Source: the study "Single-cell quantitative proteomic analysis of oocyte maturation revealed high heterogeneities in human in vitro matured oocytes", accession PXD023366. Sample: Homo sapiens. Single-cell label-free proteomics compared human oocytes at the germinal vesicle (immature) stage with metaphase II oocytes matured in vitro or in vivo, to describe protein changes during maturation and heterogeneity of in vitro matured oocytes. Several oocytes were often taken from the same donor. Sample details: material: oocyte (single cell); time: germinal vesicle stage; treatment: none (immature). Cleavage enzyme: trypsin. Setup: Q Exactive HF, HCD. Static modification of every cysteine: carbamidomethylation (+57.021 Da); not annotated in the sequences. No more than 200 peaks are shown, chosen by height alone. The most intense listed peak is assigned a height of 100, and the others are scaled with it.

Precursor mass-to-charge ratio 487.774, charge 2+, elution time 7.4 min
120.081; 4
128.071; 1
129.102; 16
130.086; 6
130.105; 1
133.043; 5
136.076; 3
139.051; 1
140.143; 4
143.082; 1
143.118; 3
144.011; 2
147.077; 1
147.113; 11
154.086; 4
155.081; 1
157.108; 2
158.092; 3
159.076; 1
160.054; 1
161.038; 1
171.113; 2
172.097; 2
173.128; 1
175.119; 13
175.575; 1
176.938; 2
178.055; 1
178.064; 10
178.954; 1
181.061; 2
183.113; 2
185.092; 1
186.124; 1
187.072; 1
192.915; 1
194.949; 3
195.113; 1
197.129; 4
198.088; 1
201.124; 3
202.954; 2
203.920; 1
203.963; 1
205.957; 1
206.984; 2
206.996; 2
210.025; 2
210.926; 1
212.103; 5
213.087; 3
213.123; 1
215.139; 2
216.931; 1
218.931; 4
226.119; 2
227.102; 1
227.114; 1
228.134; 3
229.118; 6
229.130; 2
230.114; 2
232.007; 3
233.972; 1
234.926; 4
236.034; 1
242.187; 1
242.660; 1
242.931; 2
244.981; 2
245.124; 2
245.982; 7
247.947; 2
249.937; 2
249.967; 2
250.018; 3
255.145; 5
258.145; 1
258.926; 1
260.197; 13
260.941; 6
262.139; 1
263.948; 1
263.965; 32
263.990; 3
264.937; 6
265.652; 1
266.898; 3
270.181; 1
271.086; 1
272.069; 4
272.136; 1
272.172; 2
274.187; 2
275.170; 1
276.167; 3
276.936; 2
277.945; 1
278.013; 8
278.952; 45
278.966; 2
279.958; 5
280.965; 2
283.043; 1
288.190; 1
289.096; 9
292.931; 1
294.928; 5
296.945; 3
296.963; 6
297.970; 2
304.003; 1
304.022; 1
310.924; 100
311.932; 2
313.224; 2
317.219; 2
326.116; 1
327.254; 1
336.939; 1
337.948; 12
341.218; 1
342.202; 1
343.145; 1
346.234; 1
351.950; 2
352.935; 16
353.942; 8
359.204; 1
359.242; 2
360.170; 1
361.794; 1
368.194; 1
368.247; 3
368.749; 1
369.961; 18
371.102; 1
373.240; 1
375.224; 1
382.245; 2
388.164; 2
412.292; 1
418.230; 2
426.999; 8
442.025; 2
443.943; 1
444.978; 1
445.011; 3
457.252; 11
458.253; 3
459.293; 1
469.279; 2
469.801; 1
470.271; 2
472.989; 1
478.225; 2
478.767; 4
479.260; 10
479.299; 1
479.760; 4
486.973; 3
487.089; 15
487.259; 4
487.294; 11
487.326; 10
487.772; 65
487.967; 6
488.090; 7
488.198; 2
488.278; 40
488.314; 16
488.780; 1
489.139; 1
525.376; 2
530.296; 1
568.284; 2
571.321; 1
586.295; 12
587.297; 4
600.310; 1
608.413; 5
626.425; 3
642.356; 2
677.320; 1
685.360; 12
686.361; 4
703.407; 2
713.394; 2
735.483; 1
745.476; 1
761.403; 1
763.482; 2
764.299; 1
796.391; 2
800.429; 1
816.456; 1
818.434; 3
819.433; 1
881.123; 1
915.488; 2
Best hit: RDSVLAASR
How sure: fairly confident, 90%
Monoisotopic mass: 973.5305 Da | Matched intensity: 13% | Backbone bonds with an ion: 6 of 8 | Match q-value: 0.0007 | Source protein: Inositol 1,4,5-trisphosphate-gated calcium channel ITPR1 (ITPR1, Q14643) | Protein's organism: Homo sapiens
Fragment annotation: 157.108 = y1-H2O | 158.092 = y1-NH3 | 175.119 = y1 | 245.124 = y2-NH3 | 272.136 = b2 | 478.767 = p-H2O^2+ | 479.260 = p-NH3^2+ | 479.760 = p-NH3^2+ isotope | 487.772 = p^2+ | 571.321 = b5 | 642.356 = b6 | 703.407 = y7 | 713.394 = b7 | 800.429 = b8 | 818.434 = y8 | 819.433 = y8 isotope